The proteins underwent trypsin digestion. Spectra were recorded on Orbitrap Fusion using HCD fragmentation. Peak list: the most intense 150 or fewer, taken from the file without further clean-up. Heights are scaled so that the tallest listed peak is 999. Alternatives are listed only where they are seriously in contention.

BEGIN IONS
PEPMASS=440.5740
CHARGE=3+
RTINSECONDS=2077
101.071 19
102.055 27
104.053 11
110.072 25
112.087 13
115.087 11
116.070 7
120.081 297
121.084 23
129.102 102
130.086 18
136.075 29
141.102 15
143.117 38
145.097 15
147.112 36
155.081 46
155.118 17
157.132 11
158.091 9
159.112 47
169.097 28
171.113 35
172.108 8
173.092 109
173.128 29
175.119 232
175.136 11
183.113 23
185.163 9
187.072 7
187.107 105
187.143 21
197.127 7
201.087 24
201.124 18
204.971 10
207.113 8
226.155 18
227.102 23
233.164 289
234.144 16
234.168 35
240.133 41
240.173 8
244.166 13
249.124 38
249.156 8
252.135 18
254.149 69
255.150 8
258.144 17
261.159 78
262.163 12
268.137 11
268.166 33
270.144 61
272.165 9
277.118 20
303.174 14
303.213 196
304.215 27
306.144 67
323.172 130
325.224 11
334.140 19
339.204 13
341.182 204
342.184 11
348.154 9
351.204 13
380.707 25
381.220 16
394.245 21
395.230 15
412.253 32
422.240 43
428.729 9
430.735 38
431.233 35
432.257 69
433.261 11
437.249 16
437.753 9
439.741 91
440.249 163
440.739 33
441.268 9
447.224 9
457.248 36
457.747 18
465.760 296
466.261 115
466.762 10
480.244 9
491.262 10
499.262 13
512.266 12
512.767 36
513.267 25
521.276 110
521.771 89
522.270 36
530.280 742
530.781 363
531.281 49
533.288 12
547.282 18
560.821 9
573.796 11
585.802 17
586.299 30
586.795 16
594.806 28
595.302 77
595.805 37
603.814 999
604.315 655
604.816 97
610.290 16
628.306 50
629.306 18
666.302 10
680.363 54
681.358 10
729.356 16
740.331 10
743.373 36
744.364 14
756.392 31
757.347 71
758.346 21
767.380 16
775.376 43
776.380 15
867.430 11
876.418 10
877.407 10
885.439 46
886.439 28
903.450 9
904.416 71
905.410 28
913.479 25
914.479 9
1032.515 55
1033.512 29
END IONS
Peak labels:
102.06,imm(E)
112.09,imm(R-NH3)
120.08,imm(F)
121.08,imm(F) isotope
143.12,internal-GL-CO
158.09,y(1)-NH3
171.11,internal-GL
175.12,y(1)
187.07,internal-EG
233.16,a(2)
234.17,a(2) isotope
240.13,internal-EK-H2O
249.12,internal-FE-CO
258.14,internal-EK
261.16,b(2)
262.16,b(2) isotope
277.12,internal-FE
303.21,y(2)
304.22,y(2) isotope
334.14,internal-FEG
380.71,y(6) 2+
432.26,y(3)
433.26,y(3) isotope
437.25,y(7) 2+
437.75,y(7) 2+ isotope
447.22,b(4)
457.25,y(8)-NH3 2+
457.75,y(8)-NH3 2+ isotope
465.76,y(8) 2+
466.26,y(8) 2+ isotope
466.76,y(8) 2+ 2nd isotope
521.28,y(9)-H2O 2+
530.28,y(9) 2+
530.78,y(9) 2+ isotope
531.28,y(9) 2+ 2nd isotope
547.28,y(4)
594.81,y(10)-H2O 2+
595.30,y(10)-NH3 2+
595.81,y(10)-NH3 2+ isotope
603.81,y(10) 2+
604.32,y(10) 2+ isotope
604.82,y(10) 2+ 2nd isotope
743.37,y(6)-NH3
913.48,y(8)-NH3
914.48,y(8)-NH3 isotope
Putative peptide: IFEGLGRDEKR
Estimated confidence: 0.99
Elemental formula: C57H94N18O18
Mass error: +0.6 ppm
Explained intensity: 63%
Bond coverage: 9 of 10
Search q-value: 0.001
Measured neutral mass: 1318.700 Da
Order not fixed by the main ion series: G6-R7